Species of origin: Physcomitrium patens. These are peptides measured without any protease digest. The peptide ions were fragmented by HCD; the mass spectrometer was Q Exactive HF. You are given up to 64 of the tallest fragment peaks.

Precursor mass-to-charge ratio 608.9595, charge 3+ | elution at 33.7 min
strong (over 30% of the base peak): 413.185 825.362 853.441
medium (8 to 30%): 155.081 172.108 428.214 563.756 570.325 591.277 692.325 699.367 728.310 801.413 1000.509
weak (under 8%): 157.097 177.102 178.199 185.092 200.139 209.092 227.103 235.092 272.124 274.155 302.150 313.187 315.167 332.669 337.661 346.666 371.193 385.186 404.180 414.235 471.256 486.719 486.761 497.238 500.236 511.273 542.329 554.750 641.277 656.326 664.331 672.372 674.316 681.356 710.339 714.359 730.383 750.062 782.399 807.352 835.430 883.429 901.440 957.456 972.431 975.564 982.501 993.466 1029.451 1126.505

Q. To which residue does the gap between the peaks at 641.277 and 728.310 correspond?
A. Observed 87.033, residue mass 87.032, matched to serine (S).

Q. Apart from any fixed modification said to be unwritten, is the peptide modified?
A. Modifications to report: none.

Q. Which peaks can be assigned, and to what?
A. y7 825.362 | y7^2 413.185 | b9 853.441 | b7 699.367 | b10 1000.509 | b6 570.325 | y10^2 563.756 | y6 728.310 | int(PSKDY) 591.277 | int(PSKDYT) 692.325 | int(PG) 155.081 | int(PSKD) 428.214 | y7-18 807.352 | y10 1126.505 | int(PSK) 313.187 | y2 235.092 | int(PGF) 302.150 | int(DVGV) 371.193 | y9 1029.451 | b7-18 681.356 | y5 641.277 | y8^2 486.719 | b9-18 835.430 | b4 414.235 | b5 471.256 | y8 972.431 | int(EP) 227.103 | y7-18^2 404.180 | a6 542.329 | int(VG) 157.097 | int(DVG) 272.124 | b3 315.167 | b14^2 714.359 | b10-18 982.501 | b2 200.139 | y10-18^2 554.750 | int(EP-18) 209.092 | int(PS) 185.092

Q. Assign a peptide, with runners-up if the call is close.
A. {"AKDVGVEPGFPSKDYTD": "99%"}

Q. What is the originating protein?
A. Aquaporin PIP 2 (Q5QHR1), residues 2 to 18 (other genes whose proteins hold it: 2).

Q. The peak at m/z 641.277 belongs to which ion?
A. m/z 641.277 = y5; the last 5 residues (KDYTD), charge 1+.

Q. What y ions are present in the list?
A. y2, y5, y6, y7, y8, y9 and y10.

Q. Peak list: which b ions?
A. b2, b3, b4, b5, b6, b7, b9, b10 and b14.